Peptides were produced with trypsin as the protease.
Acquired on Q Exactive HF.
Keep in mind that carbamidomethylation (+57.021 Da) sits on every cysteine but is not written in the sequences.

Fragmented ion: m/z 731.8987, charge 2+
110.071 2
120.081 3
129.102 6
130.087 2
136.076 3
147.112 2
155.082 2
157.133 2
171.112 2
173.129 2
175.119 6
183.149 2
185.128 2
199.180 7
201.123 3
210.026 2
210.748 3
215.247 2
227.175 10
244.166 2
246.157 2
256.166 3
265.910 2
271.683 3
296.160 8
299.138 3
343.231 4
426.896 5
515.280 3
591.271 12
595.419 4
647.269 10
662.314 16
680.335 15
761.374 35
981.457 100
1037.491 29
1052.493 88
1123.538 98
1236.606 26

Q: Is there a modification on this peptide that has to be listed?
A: Modifications to report: none.

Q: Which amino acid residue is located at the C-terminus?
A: That is arginine (R).

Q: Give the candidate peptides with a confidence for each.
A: LLLAAGYVASEEAR
Probability correct: 99%

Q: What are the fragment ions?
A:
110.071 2 ?
120.081 3 ?
129.102 6 ?
130.087 2 ?
136.076 3 Imm-Y
147.112 2 ?
155.082 2 ?
157.133 2 LA-CO internal
171.112 2 VA internal
173.129 2 ?
175.119 6 y1
183.149 2 ?
185.128 2 LA internal
199.180 7 a2
201.123 3 ?
210.026 2 ?
210.748 3 ?
215.247 2 ?
227.175 10 b2
244.166 2 ?
246.157 2 y2
256.166 3 LAA internal
265.910 2 ?
271.683 3 ?
296.160 8 ?
299.138 3 ?
343.231 4 ?
426.896 5 ?
515.280 3 ?
591.271 12 y5
595.419 4 ?
647.269 10 ?
662.314 16 y6
680.335 15 ?
761.374 35 y7
981.457 100 y9
1037.491 29 ?
1052.493 88 y10
1123.538 98 y11
1236.606 26 y12

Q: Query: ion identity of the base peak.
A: Ion y9 is the peak at m/z 981.457: the last 9 residues (GYVASEEAR), charge 1+.